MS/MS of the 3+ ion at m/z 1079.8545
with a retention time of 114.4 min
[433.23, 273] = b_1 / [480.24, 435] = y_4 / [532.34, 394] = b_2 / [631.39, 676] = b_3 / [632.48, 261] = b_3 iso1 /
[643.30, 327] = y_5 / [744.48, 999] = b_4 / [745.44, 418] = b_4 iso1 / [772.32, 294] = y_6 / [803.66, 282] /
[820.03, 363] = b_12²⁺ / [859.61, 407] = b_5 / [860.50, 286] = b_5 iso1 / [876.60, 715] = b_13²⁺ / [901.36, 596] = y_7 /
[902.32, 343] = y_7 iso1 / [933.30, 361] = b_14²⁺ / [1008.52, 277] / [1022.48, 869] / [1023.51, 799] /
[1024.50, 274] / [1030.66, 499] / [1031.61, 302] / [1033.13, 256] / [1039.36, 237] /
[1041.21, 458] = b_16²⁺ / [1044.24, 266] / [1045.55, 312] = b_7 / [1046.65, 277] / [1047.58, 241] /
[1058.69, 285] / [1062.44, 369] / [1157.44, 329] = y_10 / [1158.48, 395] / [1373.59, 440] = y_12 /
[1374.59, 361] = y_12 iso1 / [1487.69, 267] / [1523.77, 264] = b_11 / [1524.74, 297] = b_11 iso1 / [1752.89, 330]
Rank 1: [TMTpro]-QVVIDGETC[Trioxidation]LLDILDTAGQEEYSAM[Oxidation]R
Estimated probability: 80%
Observed mass: 3236.542 Da

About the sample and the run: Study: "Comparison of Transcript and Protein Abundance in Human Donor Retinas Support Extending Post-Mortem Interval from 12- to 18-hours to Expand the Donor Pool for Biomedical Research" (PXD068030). This sample is of Homo sapiens origin. Retina punches were lysed in SDS/TEAB by bead beating and sonication, then S-Trap trypsin digested and TMTpro 16-plex labelled. The mixture was split into 20 online high-pH fractions, then run on low-pH 140-min RP LC on an Orbitrap Eclipse with SPS-MS3. Proteolysis was carried out with trypsin. Instrument used: Orbitrap Eclipse. Fragmentation used: CID. MS2 resolution: low (0.5 m/z tolerance).